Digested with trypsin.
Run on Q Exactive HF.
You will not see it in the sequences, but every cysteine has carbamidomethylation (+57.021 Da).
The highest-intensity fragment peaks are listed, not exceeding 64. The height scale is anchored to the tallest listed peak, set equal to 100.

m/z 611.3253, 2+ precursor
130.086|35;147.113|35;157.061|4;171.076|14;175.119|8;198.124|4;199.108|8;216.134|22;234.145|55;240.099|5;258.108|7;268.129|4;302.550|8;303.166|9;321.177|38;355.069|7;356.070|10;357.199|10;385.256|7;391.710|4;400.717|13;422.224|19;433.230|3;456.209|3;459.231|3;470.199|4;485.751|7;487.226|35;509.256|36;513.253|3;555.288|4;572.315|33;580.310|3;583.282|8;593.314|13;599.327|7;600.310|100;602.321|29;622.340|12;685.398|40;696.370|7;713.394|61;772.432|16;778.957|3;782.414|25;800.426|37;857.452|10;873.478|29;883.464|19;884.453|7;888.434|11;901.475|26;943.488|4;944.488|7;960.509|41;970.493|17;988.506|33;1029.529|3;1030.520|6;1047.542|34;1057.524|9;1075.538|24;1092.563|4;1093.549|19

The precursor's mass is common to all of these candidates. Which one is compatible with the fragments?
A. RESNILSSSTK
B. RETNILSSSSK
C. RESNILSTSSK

RESNILSTSSK, choice C.

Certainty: 99%
Peaks accounted for:
  147.113 y1 +K
  234.145 y2 +S
  321.177 y3 +S
  422.224 y4 +T
  509.256 y5 +S
  622.340 y6 +L
  487.226 b4
  600.310 b5 +I
  713.394 b6 +L
  357.199 b6++
  800.426 b7 +S
  400.717 b7++
  901.475 b8 +T
  988.506 b9 +S
  1075.538 b10 +S
  130.086 y1-NH3
  216.134 y2-H2O
  303.166 y3-H2O
  1047.542 y10-H2O
  470.199 b4-NH3
  583.282 b5-NH3
  696.370 b6-NH3
  782.414 b7-H2O
  391.710 b7-H2O++
  883.464 b8-H2O
  884.453 b8-NH3
  970.493 b9-H2O
  485.751 b9-H2O++
  1057.524 b10-H2O
  459.231 a4
  572.315 a5
  685.398 a6
  772.432 a7
  873.478 a8
  960.509 a9
  602.321 prec-H2O++